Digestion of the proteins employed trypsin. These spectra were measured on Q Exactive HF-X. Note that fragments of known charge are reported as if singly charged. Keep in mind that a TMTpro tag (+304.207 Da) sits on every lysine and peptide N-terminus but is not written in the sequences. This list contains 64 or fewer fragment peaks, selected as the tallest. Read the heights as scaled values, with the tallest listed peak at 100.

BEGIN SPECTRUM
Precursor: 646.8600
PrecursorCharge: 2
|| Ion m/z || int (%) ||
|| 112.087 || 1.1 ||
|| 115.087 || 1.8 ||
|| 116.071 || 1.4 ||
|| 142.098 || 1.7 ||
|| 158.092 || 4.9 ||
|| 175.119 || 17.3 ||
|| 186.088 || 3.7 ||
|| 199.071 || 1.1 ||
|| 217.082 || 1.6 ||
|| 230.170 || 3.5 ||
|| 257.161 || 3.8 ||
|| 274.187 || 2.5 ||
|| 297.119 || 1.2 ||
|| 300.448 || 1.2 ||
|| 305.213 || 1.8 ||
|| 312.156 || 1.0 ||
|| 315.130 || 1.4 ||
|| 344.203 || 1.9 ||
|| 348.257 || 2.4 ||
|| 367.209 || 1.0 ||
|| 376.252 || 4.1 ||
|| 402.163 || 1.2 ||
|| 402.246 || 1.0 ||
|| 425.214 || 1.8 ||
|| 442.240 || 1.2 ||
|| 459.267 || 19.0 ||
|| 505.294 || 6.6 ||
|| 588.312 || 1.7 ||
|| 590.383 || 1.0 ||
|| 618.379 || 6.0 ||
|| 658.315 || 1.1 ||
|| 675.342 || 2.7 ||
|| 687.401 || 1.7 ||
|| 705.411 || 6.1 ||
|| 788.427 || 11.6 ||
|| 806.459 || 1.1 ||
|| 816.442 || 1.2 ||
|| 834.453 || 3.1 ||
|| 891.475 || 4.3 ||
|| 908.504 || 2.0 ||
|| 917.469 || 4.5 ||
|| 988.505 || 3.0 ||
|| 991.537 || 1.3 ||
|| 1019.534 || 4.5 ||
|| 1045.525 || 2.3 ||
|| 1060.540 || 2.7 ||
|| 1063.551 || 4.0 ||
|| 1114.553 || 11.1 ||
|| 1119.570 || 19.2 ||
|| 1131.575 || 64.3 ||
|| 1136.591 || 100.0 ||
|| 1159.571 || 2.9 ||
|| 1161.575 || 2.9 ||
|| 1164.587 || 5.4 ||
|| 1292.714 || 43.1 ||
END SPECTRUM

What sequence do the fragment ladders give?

The precursor appears at m/z 646.8600 with charge 2+; its neutral mass is 1291.705 Da.

y-ion series, C-terminus onward, starting at 19.018 (water plus a proton):
y1 175.119: +156.101 = R
y2 274.187: +99.068 = V
y3 402.246: +128.059 = Q
y4 459.267: +57.021 = G
y5 588.312: +129.045 = E
y6 675.342: +87.030 = S
y7 788.427: +113.085 = L/I
y8 917.469: +129.042 = E
Spacing between the final y ion and MH+: 375.24 = A with the terminal +304.21

Here is the b series, read from the N-terminus and starting from a proton (1.007):
b1 376.252: +375.245 = A with the terminal +304.21
b2 505.294: +129.042 = E
b3 618.379: +113.085 = L/I
b4 705.411: +87.032 = S
b5 834.453: +129.042 = E
b6 891.475: +57.022 = G
b7 1019.534: +128.059 = Q
The last b ion falls 255.17 short of MH+ minus water, which corresponds to a gap (could be R + V, in either order)

We match the spectrum to AELSEGQVR, calculated mass 1291.706 Da. Caveat: nothing in these steps tells L from I.

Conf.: 99%
Peak annotations: imm. R-NH3 112.09, y1-NH3 158.09, y1 175.12, y2-NH3 257.16, y2 274.19, int(EGQ-H2O) 297.12, cleaved tag 305.21, int(EGQ) 315.13, a1 348.26, b1 376.25, int(SEGQ) 402.16, y3 402.25, y4-NH3 442.24, y4 459.27, b2 505.29, y5 588.31, a3 590.38, b3 618.38, y6-NH3 658.32, y6 675.34, b4-H2O 687.40, b4 705.41, y7 788.43, a5 806.46, b5-H2O 816.44, b5 834.45, b6 891.48, y8 917.47, a7 991.54, b7 1019.53, prec 1292.71